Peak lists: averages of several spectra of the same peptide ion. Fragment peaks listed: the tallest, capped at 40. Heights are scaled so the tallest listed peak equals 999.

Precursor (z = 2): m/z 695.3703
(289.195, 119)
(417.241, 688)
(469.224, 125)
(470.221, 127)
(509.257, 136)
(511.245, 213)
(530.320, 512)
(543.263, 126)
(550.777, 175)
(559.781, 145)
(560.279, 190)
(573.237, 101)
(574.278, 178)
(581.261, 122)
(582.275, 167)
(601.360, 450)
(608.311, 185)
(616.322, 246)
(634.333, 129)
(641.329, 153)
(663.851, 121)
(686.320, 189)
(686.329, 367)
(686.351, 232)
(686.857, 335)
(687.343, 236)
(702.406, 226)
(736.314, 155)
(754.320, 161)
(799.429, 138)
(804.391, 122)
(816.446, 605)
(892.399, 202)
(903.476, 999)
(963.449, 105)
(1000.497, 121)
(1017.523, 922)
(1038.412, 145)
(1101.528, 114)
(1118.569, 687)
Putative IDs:
1. ASITNSNTAIEIR 99%
Modified residues: none | Elemental formula: C57H100N18O22 | Calculated monoisotopic mass: 1388.7260 Da | Stretches of unproven order: A1-S2, E11-R13
Assignments:
417.241,y3+
469.224,b5-H2O+
470.221,b5-NH3+
509.257,y9++
530.320,y4+
550.777,y10-H2O++
559.781,y10++
560.279,y10++ M+1
574.278,b6+
601.360,y5+
616.322,y11++
686.351,precursor-H2O++
686.857,precursor-NH3++
702.406,y6+
799.429,y7-NH3+
816.446,y7+
903.476,y8+
1000.497,y9-NH3+
1017.523,y9+
1101.528,y10-NH3+
1118.569,y10+

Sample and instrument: The origin of the sample is Zea mays. The peptide ions were fragmented by CID.